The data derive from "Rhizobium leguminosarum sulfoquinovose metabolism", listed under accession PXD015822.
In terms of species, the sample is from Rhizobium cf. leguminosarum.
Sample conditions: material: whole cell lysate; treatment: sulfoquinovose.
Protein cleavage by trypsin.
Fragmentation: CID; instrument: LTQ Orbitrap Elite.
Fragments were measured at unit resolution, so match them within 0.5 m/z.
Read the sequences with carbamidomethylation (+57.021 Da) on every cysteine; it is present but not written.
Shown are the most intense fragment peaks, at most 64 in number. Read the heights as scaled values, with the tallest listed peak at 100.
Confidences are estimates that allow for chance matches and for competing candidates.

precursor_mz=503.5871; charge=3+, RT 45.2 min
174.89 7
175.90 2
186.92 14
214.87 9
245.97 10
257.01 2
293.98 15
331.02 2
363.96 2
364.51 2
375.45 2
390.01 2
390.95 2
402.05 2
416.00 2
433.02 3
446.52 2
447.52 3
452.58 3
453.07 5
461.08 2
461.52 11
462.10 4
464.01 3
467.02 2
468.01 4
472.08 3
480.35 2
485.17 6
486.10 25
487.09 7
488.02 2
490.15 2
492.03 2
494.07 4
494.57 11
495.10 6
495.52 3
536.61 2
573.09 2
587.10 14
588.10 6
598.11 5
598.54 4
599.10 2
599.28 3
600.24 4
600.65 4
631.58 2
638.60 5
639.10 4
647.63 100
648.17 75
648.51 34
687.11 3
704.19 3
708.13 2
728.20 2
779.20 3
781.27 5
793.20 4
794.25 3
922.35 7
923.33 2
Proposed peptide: TIVGHVDAEPWER (98%)
Monoisotopic mass: 1507.7419 Da
Error: -1.6 ppm
Matched intensity: 43%
Bond coverage: 5 of 12
Ions assigned: y1 = 174.89 | y4 = 587.10 | y4^2+ = 293.98 | y10^2+ = 598.11 | y11^2+ = 647.63 | b2 = 214.87 | b8 = 793.20 | b9 = 922.35 | b9^2+ = 461.52 | y3-18 = 472.08 | a2 = 186.92 | y3^2+ or b5-18^2+ = 245.97 | y4 isotope = 588.10 | b9 isotope = 923.33